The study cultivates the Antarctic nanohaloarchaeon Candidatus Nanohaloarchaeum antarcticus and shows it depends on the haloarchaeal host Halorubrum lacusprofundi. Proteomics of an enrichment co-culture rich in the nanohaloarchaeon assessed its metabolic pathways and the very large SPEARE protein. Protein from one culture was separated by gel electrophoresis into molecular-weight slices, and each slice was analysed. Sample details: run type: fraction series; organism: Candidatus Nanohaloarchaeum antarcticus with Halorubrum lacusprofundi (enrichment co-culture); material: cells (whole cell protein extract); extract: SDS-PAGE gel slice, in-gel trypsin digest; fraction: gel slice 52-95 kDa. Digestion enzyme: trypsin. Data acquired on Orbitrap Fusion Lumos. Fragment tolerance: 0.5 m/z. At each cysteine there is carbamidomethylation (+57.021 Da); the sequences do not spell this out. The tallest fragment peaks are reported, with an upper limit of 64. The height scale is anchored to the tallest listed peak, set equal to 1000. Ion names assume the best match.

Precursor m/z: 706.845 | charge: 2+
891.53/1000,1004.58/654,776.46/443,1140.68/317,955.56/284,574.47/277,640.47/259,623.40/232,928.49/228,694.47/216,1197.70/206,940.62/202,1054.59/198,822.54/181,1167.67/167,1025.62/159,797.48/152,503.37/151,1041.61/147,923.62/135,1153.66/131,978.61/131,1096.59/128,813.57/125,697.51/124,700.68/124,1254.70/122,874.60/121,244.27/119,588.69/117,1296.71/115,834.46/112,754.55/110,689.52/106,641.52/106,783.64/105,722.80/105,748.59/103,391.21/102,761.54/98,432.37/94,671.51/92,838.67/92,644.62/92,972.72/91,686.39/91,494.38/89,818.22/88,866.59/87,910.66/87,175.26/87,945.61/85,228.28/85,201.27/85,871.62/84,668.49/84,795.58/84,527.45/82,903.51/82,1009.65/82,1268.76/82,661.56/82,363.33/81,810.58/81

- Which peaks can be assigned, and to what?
  175.26 y1, 391.21 b4-18, 432.37 y4, 494.38 a5, 503.37 y5, 574.47 y6, 671.51 y13^2+, 776.46 y8, 891.53 y9, 1004.58 y10, 1167.67 y11, 1254.70 y12

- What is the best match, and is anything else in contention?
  {"ASSYLDAMAASGIR": "almost certain"}

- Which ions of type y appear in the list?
  y1, y4, y5, y6, y8, y9, y10, y11, y12 and y13.

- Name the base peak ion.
  The ion y9 gives the peak at m/z 891.53; it corresponds to the last 9 residues (DAMAASGIR), charge 1+.

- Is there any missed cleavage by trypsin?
  No missed cleavages.